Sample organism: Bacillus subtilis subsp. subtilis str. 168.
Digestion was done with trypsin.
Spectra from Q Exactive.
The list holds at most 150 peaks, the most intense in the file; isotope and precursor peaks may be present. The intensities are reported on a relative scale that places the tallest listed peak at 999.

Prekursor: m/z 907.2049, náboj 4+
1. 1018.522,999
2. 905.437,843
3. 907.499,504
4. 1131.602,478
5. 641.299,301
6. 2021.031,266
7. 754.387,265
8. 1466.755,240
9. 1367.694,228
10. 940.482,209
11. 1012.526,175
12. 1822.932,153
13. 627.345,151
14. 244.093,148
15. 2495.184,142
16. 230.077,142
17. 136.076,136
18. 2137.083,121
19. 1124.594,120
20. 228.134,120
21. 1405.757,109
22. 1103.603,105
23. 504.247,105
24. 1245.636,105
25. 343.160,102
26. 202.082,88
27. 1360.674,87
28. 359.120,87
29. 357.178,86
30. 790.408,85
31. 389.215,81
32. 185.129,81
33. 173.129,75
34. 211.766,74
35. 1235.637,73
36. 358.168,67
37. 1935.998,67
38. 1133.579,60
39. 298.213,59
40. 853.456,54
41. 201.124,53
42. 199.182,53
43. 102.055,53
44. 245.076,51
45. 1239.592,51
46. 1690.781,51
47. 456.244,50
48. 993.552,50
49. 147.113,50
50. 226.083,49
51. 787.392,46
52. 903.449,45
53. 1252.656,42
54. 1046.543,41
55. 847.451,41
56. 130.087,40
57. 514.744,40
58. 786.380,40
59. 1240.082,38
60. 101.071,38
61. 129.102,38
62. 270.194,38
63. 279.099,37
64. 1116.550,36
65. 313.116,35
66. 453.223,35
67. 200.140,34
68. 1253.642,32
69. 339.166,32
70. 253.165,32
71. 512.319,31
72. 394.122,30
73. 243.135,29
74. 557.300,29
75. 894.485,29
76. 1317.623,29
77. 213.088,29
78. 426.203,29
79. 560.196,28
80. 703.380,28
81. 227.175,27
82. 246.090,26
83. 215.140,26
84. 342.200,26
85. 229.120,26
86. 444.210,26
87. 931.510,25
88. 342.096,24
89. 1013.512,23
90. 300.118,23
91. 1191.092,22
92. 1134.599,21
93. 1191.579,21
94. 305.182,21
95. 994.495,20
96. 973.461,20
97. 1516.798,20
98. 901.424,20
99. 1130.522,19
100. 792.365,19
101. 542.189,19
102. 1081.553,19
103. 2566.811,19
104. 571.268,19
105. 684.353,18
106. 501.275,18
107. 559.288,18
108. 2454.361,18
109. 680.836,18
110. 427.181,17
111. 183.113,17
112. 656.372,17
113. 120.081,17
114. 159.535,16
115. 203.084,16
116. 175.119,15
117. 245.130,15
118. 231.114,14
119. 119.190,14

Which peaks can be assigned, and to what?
{"147.113": "y1", "389.215": "y3", "504.247": "y4", "641.299": "y5", "754.387": "y6", "853.456": "y7", "940.482": "y8", "1124.594": "y10", "1252.656": "y11", "1367.694": "y12", "684.353": "y12^2", "1466.755": "y13", "847.451": "y15^2", "1822.932": "y16", "1935.998": "y17", "2137.083": "y19", "1133.579": "y20^2", "1191.092": "y21^2", "2495.184": "y22", "270.194": "b2", "512.319": "b4", "627.345": "b5", "790.408": "b6", "905.437": "b7", "453.223": "b7^2", "1018.522": "b8", "1131.602": "b9", "1245.636": "b10", "1360.674": "b11", "680.836": "b11^2", "1690.781": "b14", "129.102": "y1-H2O", "130.087": "y1-NH3", "994.495": "y9-NH3", "1235.637": "y11-NH3", "903.449": "y16-NH3^2", "1239.592": "y22-NH3^2", "253.165": "b2-NH3", "444.210": "b7-H2O^2", "557.300": "b9-H2O^2", "1103.603": "a9", "173.129": "internal-SI-CO", "183.113": "internal-SI-H2O", "185.129": "internal-IA", "199.182": "internal-LL-CO", "200.140": "internal-LN-CO", "201.124": "internal-SI", "202.082": "internal-NS", "215.140": "internal-IE-CO", "226.083": "internal-EN-H2O", "227.175": "internal-LL", "228.134": "internal-LN", "229.120": "internal-DL", "230.077": "internal-ND", "243.135": "internal-IE", "244.093": "internal-EN", "245.076": "internal-ED", "279.099": "internal-DY", "339.166": "internal-IEN-H2O", "342.200": "internal-DLL", "343.160": "internal-LND", "357.178": "internal-IEN", "359.120": "internal-NDE", "394.122": "internal-DYD", "456.244": "internal-DLLN", "101.071": "imm. Q", "102.055": "imm. E", "136.076": "imm. Y", "203.084": "internal-NS M+1"}

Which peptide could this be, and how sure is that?
LRIEDYDLLNDENSIENIVDQIASVIHDNQK
Conf.: confident
Next best: none in contention

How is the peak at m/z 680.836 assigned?
The peak at m/z 680.836 is b11^2: the first 11 residues (LRIEDYDLLND), charge 2+.

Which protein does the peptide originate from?
Deoxyadenosine/deoxycytidine kinase (dck, P37529), residues 186 to 216.

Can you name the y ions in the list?
y1, y3, y4, y5, y6, y7, y8, y10, y11, y12, y13, y15, y16, y17, y19, y20, y21 and y22.